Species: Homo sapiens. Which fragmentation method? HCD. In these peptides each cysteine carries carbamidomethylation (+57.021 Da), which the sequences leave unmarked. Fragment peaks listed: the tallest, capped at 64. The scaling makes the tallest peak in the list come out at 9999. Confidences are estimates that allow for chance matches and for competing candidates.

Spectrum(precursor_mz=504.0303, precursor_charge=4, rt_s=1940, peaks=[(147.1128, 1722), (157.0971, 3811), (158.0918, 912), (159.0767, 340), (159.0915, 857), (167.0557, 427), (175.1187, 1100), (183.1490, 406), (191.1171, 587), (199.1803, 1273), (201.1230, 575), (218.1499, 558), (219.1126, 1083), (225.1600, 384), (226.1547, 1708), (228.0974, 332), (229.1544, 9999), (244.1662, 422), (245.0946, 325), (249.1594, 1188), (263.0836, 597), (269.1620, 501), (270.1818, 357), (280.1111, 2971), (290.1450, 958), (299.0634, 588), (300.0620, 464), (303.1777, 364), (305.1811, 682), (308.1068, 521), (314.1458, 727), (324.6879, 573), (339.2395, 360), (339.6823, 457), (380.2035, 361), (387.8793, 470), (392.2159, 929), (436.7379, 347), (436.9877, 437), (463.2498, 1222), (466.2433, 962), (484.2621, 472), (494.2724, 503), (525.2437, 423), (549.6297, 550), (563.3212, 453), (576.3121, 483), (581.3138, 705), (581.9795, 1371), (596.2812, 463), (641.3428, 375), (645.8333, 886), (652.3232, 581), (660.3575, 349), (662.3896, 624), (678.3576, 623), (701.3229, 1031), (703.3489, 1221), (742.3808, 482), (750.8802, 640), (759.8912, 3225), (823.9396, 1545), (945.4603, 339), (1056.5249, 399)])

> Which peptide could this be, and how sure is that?
(+43.01)-LLPKLDELRDEGKASSAK
Reliability: confident, 99%

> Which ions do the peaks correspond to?
ion	m/z
y1	147.1128
y2	218.1499
y3	305.1811
y4	392.2159
y5	463.2498
y7^2	324.6879
y11^2	581.3138
y11^3	387.8793
y12^2	645.8333
y13^2	703.3489
y14^2	759.8912
y15^2	823.9396
y15^3	549.6297
y16^3	581.9795
y16^4	436.7379
b1	157.0971
b2	270.1818
y2-NH3	201.1230
y8-H2O^2	380.2035
y14-H2O^2	750.8802
a3	339.2395
y16^4+i	436.9877